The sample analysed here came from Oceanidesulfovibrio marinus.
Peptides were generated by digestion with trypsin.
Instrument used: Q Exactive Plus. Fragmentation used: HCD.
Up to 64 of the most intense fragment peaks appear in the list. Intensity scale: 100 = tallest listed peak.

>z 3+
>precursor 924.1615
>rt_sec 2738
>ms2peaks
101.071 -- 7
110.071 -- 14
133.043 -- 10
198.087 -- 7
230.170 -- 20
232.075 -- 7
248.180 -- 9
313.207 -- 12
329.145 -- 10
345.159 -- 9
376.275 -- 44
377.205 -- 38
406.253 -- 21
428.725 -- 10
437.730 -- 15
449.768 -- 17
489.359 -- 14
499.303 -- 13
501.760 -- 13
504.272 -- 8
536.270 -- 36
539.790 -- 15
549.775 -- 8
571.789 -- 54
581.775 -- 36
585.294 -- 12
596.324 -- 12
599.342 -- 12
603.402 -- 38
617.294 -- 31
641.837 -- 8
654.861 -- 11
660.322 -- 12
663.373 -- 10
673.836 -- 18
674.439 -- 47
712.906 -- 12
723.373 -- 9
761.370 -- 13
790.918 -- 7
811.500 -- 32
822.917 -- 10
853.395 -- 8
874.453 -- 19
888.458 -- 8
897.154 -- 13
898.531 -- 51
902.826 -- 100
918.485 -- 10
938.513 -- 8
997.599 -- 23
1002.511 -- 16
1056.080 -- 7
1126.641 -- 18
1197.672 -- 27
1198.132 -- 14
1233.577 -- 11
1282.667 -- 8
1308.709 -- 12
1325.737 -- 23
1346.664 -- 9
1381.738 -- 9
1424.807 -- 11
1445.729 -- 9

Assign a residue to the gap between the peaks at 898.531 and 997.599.
Between the peaks lies a gap of 99.068, matching valine (V), for which the residue mass is 99.068.

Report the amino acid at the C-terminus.
Lysine (K).

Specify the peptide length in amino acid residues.
A total of 21 residues.

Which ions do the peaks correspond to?
y1+ +K[TMT6plex] = 376.275; y2+ +I = 489.359; y3+ +N = 603.402; y4+ +A = 674.439; y5+ +H = 811.500; y5++ = 406.253; y6+ +S = 898.531; y6++ = 449.768; y7+ +V = 997.599; y7++ = 499.303; y8+ +E = 1126.641; y9+ +A = 1197.672; y9++ = 599.342; y10+ +Q = 1325.737; y10++ = 663.373; y11+ +V = 1424.807; y11++ = 712.906; y17++ = 1056.080; b1+ +[TMT6plex]-M[Oxidation] = 377.205; b4+ +PAD = 660.322; b5+ +T = 761.370; b6+ +L = 874.453; b7+ +Q = 1002.511; b9+ +C[Carbamidomethyl]A = 1233.577; b10+ +L = 1346.664; b11+ +V = 1445.729; y10-NH3+ = 1308.709; y10-NH3++ = 654.861; b4-CH4SO+ = 596.324; b7-CH4SO+ = 938.513; b10-CH4SO+ = 1282.667; b11-CH4SO+ = 1381.738; precursor-CH4SO+++ = 902.826; precursor-NH3+++ = 918.485; internal C[Carbamidomethyl]A = 232.075; internal QAE = 329.145; internal C[Carbamidomethyl]AL = 345.159; immonium Q = 101.071; immonium H = 110.071; immonium C(cam) = 133.043; intact tag = 230.170

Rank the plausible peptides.
[TMT6plex]-M[Oxidation]PADTLQC[Carbamidomethyl]ALVQAEVSHANIK[TMT6plex]
Estimated confidence: 0.99
Could also be: none found

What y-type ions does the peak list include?
y1, y2, y3, y4, y5, y6, y7, y8, y9, y10, y11 and y17.